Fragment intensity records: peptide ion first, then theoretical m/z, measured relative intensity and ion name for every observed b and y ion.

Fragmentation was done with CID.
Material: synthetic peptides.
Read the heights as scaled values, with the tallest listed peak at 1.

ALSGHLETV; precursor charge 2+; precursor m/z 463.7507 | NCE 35
185.128; 0.290 b2 | 219.134; 0.370 y2 | 272.160; 0.040 b3 |
348.177; 0.020 y3 | 354.687; 0.010 b7^2+ | 371.690; 0.080 y7^2+ |
405.211; 0.400 b8^2+ | 428.232; 0.070 y8^2+ | 579.325; 0.040 b6 |
655.341; 0.060 y6 | 708.367; 0.640 b7 | 742.373; 1.000 y7 |
809.415; 0.580 b8

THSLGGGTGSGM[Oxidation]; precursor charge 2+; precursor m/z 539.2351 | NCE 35
166.053; 0.308 y1 | 223.075; 0.513 y2 | 239.114; 0.256 b2 |
310.107; 0.282 y3 | 326.146; 0.128 b3 | 367.128; 0.513 y4 |
439.230; 0.513 b4 | 456.712; 0.051 b11^2+ | 468.176; 0.308 y5 |
496.251; 0.385 b5 | 525.197; 0.282 y6 | 553.273; 0.256 b6 |
582.219; 0.333 y7 | 610.294; 0.359 b7 | 639.240; 0.795 y8 |
711.342; 0.974 b8 | 752.324; 0.103 y9 | 768.363; 0.564 b9 |
839.356; 0.205 y10 | 855.396; 1.000 b10 | 912.417; 0.897 b11

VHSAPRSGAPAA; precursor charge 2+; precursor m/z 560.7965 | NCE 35
237.135; 0.370 b2 | 258.145; 0.050 y3 | 324.167; 0.080 b3 |
395.204; 0.040 b4 | 432.228; 0.010 b9^2+ | 480.754; 0.060 b10^2+ |
511.262; 0.410 y11^2+ | 516.273; 0.310 b11^2+ | 726.389; 0.270 y8 |
792.411; 0.010 b8 | 797.426; 0.190 y9 | 863.448; 0.180 b9 |
884.458; 1.000 y10

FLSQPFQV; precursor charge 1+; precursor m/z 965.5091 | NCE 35
393.213; 0.020 y3 | 476.250; 0.030 b4 | 490.266; 1.000 y4 |
573.303; 0.010 b5 | 618.325; 0.080 y5 | 705.357; 0.130 y6 |
720.372; 0.110 b6 | 818.441; 0.010 y7 | 848.430; 0.390 b7

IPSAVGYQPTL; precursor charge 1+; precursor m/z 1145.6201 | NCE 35
330.202; 0.020 y3 | 458.261; 0.050 y4 | 468.282; 0.050 b5 |
525.303; 0.020 b6 | 678.346; 0.020 y6 | 688.366; 0.100 b7 |
777.414; 0.070 y7 | 816.425; 1.000 b8 | 848.451; 0.030 y8 |
913.478; 0.030 b9 | 935.483; 0.020 y9 | 1014.525; 0.100 b10 |
1032.536; 0.070 y10

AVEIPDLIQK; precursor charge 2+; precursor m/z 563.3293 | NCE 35
171.113; 0.070 b2 | 275.171; 0.020 y2 | 300.155; 0.270 b3 |
357.213; 0.100 y6^2+ | 388.255; 0.010 y3 | 413.239; 0.340 b4 |
413.755; 0.050 y7^2+ | 478.277; 0.100 y8^2+ | 616.366; 0.010 y5 |
713.419; 1.000 y6 | 738.403; 0.010 b7 | 826.503; 0.160 y7 |
851.487; 0.020 b8 | 955.546; 0.230 y8 | 979.546; 0.040 b9

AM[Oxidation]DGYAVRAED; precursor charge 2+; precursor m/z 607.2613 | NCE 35
219.080; 0.080 b2 | 263.087; 0.050 y2 | 334.124; 0.170 y3 |
391.128; 0.050 b4 | 440.712; 0.040 y8^2+ | 476.221; 0.050 b9^2+ |
490.226; 1.000 y4 | 498.225; 0.020 y9^2+ | 540.743; 0.790 b10^2+ |
554.192; 0.310 b5 | 571.743; 0.070 y10^2+ | 589.294; 0.390 y5 |
625.229; 0.160 b6 | 660.331; 0.770 y6 | 724.297; 0.470 b7 |
823.394; 0.190 y7 | 880.416; 0.480 y8 | 951.435; 0.170 b9 |
995.443; 0.670 y9 | 1080.478; 0.020 b10

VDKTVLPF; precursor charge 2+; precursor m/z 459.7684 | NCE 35
215.103; 0.080 b2 | 263.139; 1.000 y2 | 328.703; 0.030 b6^2+ |
343.198; 0.070 b3 | 352.721; 0.010 y6^2+ | 376.223; 0.190 y3 |
377.229; 0.140 b7^2+ | 410.234; 0.030 y7^2+ | 444.245; 0.030 b4 |
543.314; 0.150 b5 | 576.339; 0.010 y5 | 656.398; 0.940 b6 |
704.434; 0.180 y6 | 819.461; 0.080 y7

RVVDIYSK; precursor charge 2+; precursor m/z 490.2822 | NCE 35
147.113; 0.040 y1 | 234.145; 0.240 y2 | 235.640; 0.020 b4^2+ |
355.245; 0.030 b3 | 397.208; 0.110 y3 | 417.229; 0.030 b7^2+ |
470.272; 1.000 b4 | 510.292; 0.720 y4 | 583.356; 0.260 b5 |
625.319; 0.020 y5 | 724.388; 0.020 y6 | 746.420; 0.510 b6 |
823.456; 0.030 y7 | 833.452; 0.260 b7

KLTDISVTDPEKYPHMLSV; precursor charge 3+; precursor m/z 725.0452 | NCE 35
242.186; 0.022 b2 | 286.176; 0.033 b5^2+ | 318.202; 0.033 y3 |
329.692; 0.022 b6^2+ | 342.181; 0.033 y6^2+ | 343.234; 0.022 b3 |
379.226; 0.022 b7^2+ | 423.713; 0.033 y7^2+ | 449.243; 0.065 y4 |
458.261; 0.065 b4 | 487.264; 0.054 b9^2+ | 487.760; 0.043 y8^2+ |
552.281; 0.054 y9^2+ | 571.345; 0.120 b5 | 586.302; 0.033 y5 |
600.311; 0.065 b11^2+ | 600.808; 1.000 y10^2+ | 658.377; 0.174 b6 |
664.359; 0.130 b12^2+ | 683.354; 0.261 y6 | 708.845; 0.250 y12^2+ |
745.891; 0.130 b13^2+ | 757.445; 0.087 b7 | 758.379; 0.076 y13^2+ |
794.417; 0.109 b14^2+ | 801.895; 0.098 y14^2+ | 846.418; 0.152 y7 |
858.493; 0.283 b8 | 862.946; 0.359 b15^2+ | 915.951; 0.130 y16^2+ |
928.467; 0.326 b16^2+ | 966.475; 0.381 y17^2+ | 973.520; 0.576 b9 |
974.513; 0.250 y8 | 985.009; 0.250 b17^2+ | 1023.017; 0.337 y18^2+ |
1028.525; 0.174 b18^2+ | 1070.573; 0.033 b10 | 1103.555; 0.022 y9 |
1199.615; 0.043 b11 | 1200.608; 0.109 y10

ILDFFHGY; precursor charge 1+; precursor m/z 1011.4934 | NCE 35
342.202; 0.030 b3 | 376.162; 0.350 y3 | 489.271; 0.050 b4 |
523.230; 0.150 y4 | 636.339; 0.060 b5 | 670.298; 0.270 y5 |
773.398; 1.000 b6 | 785.325; 0.170 y6 | 830.420; 0.540 b7 |
898.409; 0.040 y7